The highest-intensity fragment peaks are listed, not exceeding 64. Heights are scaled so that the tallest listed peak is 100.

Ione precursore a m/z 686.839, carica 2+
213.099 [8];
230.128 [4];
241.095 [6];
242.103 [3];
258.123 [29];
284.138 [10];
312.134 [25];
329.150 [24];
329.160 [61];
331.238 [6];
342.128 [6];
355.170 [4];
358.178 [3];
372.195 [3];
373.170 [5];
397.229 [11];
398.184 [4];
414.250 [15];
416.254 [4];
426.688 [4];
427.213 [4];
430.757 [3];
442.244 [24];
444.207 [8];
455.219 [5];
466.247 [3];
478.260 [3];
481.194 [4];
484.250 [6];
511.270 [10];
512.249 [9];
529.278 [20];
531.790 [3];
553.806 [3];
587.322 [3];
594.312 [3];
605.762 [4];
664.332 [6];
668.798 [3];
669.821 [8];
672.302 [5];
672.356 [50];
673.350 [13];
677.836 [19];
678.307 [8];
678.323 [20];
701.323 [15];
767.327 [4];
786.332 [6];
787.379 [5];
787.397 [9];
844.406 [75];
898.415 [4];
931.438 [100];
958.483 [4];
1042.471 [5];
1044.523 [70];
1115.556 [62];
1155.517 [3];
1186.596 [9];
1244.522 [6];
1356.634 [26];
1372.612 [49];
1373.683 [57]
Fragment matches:
331.24: y(3) +IAK
672.36: y(6) +PED
787.38: y(7) +D
844.41: y(8) +G
931.44: y(9) +S
1044.52: y(10) +L
1115.56: y(11) +A
1186.60: y(12) +A
258.12: b(2) +WA
329.16: b(3) +A
442.24: b(4) +L
529.28: b(5) +S
701.32: b(7) +GD
1155.52: b(11)
511.27: b(5)-H2O
230.13: a(2)
414.25: a(4)
677.84: p-H2O++
678.32: p-NH3++
342.13: DPE internal
373.17: LSGD internal
Proposed sequence: WAALSGDPEDIAK
Confidence in the match: 99%
Other possibilities: n/a
Calculated monoisotopic mass: 1371.6670 Da
Share of listed intensity explained: 61%
Residues whose order the peaks leave open: P8-D10, A12-K13

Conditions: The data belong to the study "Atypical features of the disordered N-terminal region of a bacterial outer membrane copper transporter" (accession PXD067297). The material is from Caulobacter vibrioides NA1000. Experimental condition: strain: NA1000; medium: PYE. The peptides come from proteins digested with trypsin. Which instrument? timsTOF Pro.